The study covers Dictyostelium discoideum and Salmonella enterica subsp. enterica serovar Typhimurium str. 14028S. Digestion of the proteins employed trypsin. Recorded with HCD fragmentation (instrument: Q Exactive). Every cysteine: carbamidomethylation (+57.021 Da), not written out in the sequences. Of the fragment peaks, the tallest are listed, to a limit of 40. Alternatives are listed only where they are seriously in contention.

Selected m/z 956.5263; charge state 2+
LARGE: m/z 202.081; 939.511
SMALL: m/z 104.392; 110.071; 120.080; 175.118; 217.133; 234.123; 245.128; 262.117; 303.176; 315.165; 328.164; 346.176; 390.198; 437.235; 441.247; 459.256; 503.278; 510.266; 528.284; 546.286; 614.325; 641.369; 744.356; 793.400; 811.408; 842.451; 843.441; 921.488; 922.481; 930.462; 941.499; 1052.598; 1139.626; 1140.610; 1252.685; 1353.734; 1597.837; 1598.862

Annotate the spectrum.
390.198 is y3 +NEK; 503.278 is y4 +I; 842.451 is y7 +PLE; 939.511 is y8 +P; 1052.598 is y9 +L; 1139.626 is y10 +S; 202.081 is b2 +SN; 315.165 is b3 +I; 921.488 is y8-18; 922.481 is y8-17; 217.133 is int PF-28; 245.128 is int PF; 328.164 is int PFT-18; 346.176 is int PFT; 437.235 is int PPLE; 459.256 is int IPFT; 546.286 is int PFTLS; 120.080 is imm. F

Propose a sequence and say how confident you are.
SNIPFTLSLPPLEINEK
Estimated probability: 0.99
Close rivals: none in contention

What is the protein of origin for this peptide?
NACHT domain-containing protein (DDB_G0293032, Q54CE3, Dictyostelium discoideum), residues 562 to 578.

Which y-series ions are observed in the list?
y3, y4, y7, y8, y9 and y10.